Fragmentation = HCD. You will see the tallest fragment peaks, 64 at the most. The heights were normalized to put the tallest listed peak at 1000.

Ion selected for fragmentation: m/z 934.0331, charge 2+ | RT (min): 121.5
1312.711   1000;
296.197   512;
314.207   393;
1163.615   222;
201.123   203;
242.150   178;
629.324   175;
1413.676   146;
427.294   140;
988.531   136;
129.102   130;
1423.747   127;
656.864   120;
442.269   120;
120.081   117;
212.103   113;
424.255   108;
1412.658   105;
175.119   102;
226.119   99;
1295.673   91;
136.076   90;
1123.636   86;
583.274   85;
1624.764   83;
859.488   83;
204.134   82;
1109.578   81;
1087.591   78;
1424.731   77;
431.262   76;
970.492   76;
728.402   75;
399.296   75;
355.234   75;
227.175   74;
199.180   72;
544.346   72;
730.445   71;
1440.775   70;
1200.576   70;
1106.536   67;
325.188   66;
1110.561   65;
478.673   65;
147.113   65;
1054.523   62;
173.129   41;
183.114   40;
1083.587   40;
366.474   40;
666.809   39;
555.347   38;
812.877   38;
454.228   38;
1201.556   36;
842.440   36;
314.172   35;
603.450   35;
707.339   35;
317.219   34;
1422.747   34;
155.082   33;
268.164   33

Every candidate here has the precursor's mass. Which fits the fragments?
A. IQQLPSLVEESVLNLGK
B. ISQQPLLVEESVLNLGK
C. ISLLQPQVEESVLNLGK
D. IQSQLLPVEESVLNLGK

Option: C; peptide: ISLLQPQVEESVLNLGK. Ion matches (b and y): 10 for A, 10 for B, 16 for C and 10 for D.

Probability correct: 99%
Peak identities:
129.10: y(1)-H2O
147.11: y(1)
173.13: a(2)
183.11: b(2)-H2O
199.18: internal-LL-CO
201.12: b(2)
204.13: y(2)
226.12: internal-QP
227.18: internal-LL
242.15: internal-LQ
296.20: b(3)-H2O
314.21: b(3)
317.22: y(3)
325.19: internal-PQV
355.23: internal-LLQ
399.30: a(4)
427.29: b(4)
431.26: y(4)
442.27: internal-SLLQ
454.23: internal-PQVE
544.35: y(5)
555.35: b(5)
583.27: internal-PQVEE
656.86: y(12)++
730.45: y(7)
859.49: y(8)
988.53: y(9)
1087.59: y(10)
1312.71: y(12)
1422.75: y(13)-H2O
1423.75: y(13)-NH3
1440.78: y(13)